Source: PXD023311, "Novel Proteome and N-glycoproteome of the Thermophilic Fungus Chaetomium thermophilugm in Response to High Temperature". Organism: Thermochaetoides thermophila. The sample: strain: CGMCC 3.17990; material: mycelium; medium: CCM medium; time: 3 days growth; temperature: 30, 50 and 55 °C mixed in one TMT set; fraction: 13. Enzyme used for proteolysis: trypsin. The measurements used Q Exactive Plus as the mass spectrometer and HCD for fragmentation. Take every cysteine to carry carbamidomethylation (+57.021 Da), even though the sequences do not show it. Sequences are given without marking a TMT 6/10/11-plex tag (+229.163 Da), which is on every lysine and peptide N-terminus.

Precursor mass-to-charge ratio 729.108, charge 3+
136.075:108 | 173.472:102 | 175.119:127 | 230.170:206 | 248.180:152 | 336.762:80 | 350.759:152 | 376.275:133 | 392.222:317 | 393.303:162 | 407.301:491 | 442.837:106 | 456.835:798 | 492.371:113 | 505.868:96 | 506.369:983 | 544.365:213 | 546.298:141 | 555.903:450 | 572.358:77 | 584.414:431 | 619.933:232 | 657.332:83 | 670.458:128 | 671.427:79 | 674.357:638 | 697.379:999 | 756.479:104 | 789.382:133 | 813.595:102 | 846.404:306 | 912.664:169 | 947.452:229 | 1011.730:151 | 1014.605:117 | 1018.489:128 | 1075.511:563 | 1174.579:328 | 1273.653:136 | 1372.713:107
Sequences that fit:
* KLIVVVGATGN(deam)QGGSVAR | 0.99
Chemical formula: C90[13C]8H171N25[15N]2O28
Calculated mass: 2184.2996 Da
Matched intensity: 72%
Neutral mass: 2184.302 Da
Residues whose order the peaks leave open: K1-L2, G13-A17
Peak labels: {"175.119": "y1", "230.170": "tag ion", "350.759": "b2^2+", "407.301": "b3^2+", "456.835": "b4^2+", "506.369": "b5^2+", "546.298": "y6", "555.903": "b6^2+", "584.414": "b7^2+", "619.933": "b8^2+", "657.332": "y7-17", "670.458": "b9^2+", "674.357": "y7", "756.479": "b11^2+", "789.382": "y8", "813.595": "b3", "846.404": "y9", "912.664": "b4", "947.452": "y10", "1011.730": "b5", "1018.489": "y11", "1075.511": "y12", "1174.579": "y13", "1273.653": "y14", "1372.713": "y15"}